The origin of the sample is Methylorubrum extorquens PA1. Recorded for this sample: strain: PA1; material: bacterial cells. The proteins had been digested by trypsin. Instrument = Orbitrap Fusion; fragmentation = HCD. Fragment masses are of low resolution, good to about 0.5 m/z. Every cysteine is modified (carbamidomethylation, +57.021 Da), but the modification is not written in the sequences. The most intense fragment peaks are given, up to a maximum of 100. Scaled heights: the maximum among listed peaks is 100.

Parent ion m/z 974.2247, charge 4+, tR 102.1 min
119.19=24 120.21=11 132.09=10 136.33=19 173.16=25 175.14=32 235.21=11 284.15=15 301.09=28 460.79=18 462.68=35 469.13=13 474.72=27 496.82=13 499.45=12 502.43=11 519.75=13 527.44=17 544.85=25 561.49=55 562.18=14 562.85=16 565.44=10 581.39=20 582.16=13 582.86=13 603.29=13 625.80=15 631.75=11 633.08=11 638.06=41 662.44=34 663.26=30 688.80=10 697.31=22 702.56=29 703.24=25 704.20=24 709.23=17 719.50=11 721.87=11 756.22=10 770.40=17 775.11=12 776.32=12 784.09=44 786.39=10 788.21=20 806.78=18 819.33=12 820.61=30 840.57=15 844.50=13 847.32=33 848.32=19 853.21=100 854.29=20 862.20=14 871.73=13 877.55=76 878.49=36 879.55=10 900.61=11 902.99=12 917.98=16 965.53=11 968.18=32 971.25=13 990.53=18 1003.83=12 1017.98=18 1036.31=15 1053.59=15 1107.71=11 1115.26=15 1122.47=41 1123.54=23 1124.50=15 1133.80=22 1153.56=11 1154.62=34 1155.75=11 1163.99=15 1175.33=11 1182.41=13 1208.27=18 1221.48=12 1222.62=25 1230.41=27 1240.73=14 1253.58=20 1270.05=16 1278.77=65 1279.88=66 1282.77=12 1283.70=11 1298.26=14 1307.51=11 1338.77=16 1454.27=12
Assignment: WGQSAFDNFSVVPPGTGICHQVNLEYLSQTVWTR
Probability correct: 0.90
Mods: only the fixed ones
Elemental formula: C176H257N47O52S
Calculated mass: 3892.8631 Da
Mass error: +1.7 ppm
Intensity explained: 29%
Cleavages seen: 9 of 33
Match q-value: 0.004
Precursor neutral mass: 3892.870 Da
Labelled peaks: 136.33 immonium Y | 175.14 y1 | 561.49 y4 | 662.44 y5 | 853.21 y22+++ | 877.55 y7 | 878.49 y7 M+1 | 990.53 y8 | 1053.59 b9 | 1122.47 y29+++ or b10-H2O | 1153.56 y9 or y19++ | 1222.62 b11-NH3 | 1230.41 y21++ | 1278.77 y22++ | 1282.77 y10 | 1283.70 y10 M+1 | 1338.77 b12